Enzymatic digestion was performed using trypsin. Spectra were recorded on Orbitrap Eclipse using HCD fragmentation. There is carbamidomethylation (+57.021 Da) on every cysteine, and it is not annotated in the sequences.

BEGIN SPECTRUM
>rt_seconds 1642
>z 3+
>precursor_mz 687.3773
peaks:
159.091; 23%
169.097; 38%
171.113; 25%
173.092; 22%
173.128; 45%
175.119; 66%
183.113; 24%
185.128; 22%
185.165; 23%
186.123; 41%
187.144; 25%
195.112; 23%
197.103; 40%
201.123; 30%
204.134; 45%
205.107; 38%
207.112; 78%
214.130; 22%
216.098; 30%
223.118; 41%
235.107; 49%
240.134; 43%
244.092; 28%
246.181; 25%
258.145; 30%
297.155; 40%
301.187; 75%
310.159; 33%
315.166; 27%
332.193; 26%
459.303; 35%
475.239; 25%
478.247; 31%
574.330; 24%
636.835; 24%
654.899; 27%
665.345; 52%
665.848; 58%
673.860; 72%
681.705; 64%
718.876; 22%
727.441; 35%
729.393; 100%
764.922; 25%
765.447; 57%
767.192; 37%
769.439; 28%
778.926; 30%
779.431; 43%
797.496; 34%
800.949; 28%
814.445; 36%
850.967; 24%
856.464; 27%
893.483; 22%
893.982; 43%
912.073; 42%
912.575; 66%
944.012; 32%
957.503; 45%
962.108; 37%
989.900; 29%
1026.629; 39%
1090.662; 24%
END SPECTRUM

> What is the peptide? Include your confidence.
GRFYAFGRVFAGKVATGQK
Reliability: 0.99

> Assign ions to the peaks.
197.103 b2-NH3
214.130 b2
258.145 y2-NH3
315.166 y3-NH3
332.193 y3
478.247 b8^2
636.835 b11^2
665.345 b12^2
665.848 b12^2+i
681.705 prec-NH3^3
729.393 b13^2
778.926 b14^2
779.431 b14^2+i
814.445 b15^2
856.464 b16-NH3^2
893.483 b17^2
893.982 b17^2+i
957.503 b18^2

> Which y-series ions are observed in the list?
y3.